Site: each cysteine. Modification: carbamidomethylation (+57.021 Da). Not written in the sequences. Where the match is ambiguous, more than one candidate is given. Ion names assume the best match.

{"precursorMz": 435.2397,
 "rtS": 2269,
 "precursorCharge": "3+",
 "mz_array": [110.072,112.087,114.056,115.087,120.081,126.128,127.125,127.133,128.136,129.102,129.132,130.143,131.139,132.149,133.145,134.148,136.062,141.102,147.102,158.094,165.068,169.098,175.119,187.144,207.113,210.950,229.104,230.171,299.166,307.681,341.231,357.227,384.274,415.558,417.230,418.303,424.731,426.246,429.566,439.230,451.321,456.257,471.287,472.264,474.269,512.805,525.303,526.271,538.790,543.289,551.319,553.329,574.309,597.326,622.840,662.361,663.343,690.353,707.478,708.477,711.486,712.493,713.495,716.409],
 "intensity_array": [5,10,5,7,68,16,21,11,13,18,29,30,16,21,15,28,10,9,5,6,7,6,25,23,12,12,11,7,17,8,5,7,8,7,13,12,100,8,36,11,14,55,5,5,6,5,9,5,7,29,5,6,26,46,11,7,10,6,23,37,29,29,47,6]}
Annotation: 175.119 = y1 +R, 307.681 = y4++ +PRW, 424.731 = y6++ +SF, 538.790 = y8++ +ID, 574.309 = y9++ +A, 341.231 = b3 +RAI, 456.257 = b4 +D, 543.289 = b5 +S, 690.353 = b6 +F, 472.264 = b8++ +PR, 158.094 = y1-NH3, 597.326 = y4-NH3, 299.166 = y4-NH3++, 439.230 = b4-NH3, 526.271 = b5-NH3, 662.361 = a6, 429.566 = parent-NH3+++, 112.087 = immonium R-NH3, 120.081 = immonium F
Best candidate: RAIDSFPRWR
How sure: 99%
Modified residues: none; Theoretical neutral mass: 1302.6945 Da; Precursor mass error: +2.1 ppm; From protein: Sodium leak channel NALCN (NALCN, Q8IZF0); Species: Homo sapiens

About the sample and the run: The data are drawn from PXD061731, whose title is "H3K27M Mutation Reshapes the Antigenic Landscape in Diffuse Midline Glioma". Organism(s): Homo sapiens. Conditions of this sample: strain: BT245; material: cells; genotype: H3K27M mutant (parental); health: diffuse midline glioma, H3K27-altered; treatment: untreated; medium: tumour stem medium; extract: HLA class I immunoprecipitation (W6/32). Was there a digestion step? No, the peptides were measured without protease treatment. Data were collected with HCD fragmentation on Orbitrap Exploris 480.